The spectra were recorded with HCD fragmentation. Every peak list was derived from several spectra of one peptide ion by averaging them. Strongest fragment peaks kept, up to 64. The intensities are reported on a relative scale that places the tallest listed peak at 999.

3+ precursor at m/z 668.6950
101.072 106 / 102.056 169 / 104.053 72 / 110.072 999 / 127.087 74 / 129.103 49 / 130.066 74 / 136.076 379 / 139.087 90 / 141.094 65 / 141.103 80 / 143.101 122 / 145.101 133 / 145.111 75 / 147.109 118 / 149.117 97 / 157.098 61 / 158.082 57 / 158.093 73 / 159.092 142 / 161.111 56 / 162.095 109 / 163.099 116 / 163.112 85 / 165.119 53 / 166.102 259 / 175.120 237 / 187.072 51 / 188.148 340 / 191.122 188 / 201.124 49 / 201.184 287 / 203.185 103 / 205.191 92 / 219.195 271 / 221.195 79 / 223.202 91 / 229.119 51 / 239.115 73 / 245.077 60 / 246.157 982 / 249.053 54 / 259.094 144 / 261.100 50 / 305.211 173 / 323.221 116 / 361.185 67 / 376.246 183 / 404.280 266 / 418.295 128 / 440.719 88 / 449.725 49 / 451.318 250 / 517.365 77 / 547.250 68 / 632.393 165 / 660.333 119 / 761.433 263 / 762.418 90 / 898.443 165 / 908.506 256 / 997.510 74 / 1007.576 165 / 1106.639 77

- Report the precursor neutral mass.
  By the relation M = (m/z − 1.00728) × 3, M is 2003.063 Da.

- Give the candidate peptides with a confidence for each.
  #1 (+304.21)-VLDEFVVHTLGEN(+0.98)AR, near certain

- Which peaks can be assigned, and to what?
  * 175.120 = y1
* 246.157 = y2
* 361.185 = y3
* 547.250 = y5
* 660.333 = y6
* 898.443 = y8
* 449.725 = y8²⁺
* 997.510 = y9
* 404.280 = b1
* 517.365 = b2
* 632.393 = b3
* 761.433 = b4
* 908.506 = b5
* 1007.576 = b6
* 1106.639 = b7
* 158.093 = y1-NH3
* 440.719 = y8-H2O²⁺
* 187.072 = int GE
* 201.124 = int LD-CO
* 229.119 = int LD
* 239.115 = int HT
* 245.077 = int DE
* 102.056 = imm E
* 110.072 = imm H
* 305.211 = cleaved tag

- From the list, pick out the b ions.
  b1, b2, b3, b4, b5, b6 and b7.